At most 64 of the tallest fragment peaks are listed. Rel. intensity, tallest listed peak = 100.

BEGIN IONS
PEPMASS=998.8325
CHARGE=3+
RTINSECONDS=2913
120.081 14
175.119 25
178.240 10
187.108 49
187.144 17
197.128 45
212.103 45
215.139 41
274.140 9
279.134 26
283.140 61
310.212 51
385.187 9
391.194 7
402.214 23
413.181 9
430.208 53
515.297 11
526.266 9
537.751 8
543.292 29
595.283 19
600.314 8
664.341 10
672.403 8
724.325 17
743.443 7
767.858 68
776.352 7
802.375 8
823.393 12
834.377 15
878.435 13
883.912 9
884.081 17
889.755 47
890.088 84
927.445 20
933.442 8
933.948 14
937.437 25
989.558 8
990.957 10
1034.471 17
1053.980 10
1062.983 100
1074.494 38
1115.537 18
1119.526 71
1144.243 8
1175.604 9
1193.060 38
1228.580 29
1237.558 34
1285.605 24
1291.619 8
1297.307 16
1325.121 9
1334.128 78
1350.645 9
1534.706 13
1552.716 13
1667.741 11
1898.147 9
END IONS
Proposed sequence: ITIPNAFIGSDVVDW(ox)LYHNVEGFTDR (high, 90%)
Modified residues: oxidation on W15
Calculated monoisotopic mass: 2993.4559 Da
Error: +6.6 ppm
Bond coverage: 22 of 25
Protein: Segment polarity protein dishevelled homolog DVL-3 (DVL3, Q92997)
Residues whose order the peaks leave open: I1-T2, G22-F23, T24-D25
Annotated peaks: 175.119 y1 | 391.194 y3 | 595.283 y5 | 724.325 y6 | 823.393 y7 | 937.437 y8 | 1074.494 y9 | 537.751 y9(2+) | 1237.558 y10 | 1350.645 y11 | 1552.716 y12 | 1667.741 y13 | 834.377 y13(2+) | 883.912 y14(2+) | 933.442 y15(2+) | 990.957 y16(2+) | 1034.471 y17(2+) | 1062.983 y18(2+) | 1119.526 y19(2+) | 1193.060 y20(2+) | 1228.580 y21(2+) | 1285.605 y22(2+) | 1334.128 y23(2+) | 889.755 y23(3+) | 927.445 y24(3+) | 215.139 b2 | 1534.706 y12-18 | 767.858 y12-18(2+) | 1053.980 y18-18(2+) | 1325.121 y23-18(2+) | 197.128 b2-18 | 310.212 b3-18 | 187.144 a2 | 212.103 PN internal | 283.140 PNA internal | 430.208 PNAF internal | 543.292 PNAFI internal | 600.314 PNAFIG internal | 120.081 Imm-F | 890.088 y23(3+)+i | 933.948 y15(2+)+i

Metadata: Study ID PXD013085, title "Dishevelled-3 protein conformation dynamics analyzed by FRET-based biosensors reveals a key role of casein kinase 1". Sample organism: Homo sapiens. The sample: strain: HEK293; material: immunoprecipitated FLAG-DVL3 gel band from cells; genotype: FLAG-DVL3 overexpression; extract: TiO2 phosphopeptide enrichment; method: nanoLC-MS/MS DDA HCD, 65 min gradient. The peptides result from digestion with trypsin. Fragmentation | HCD.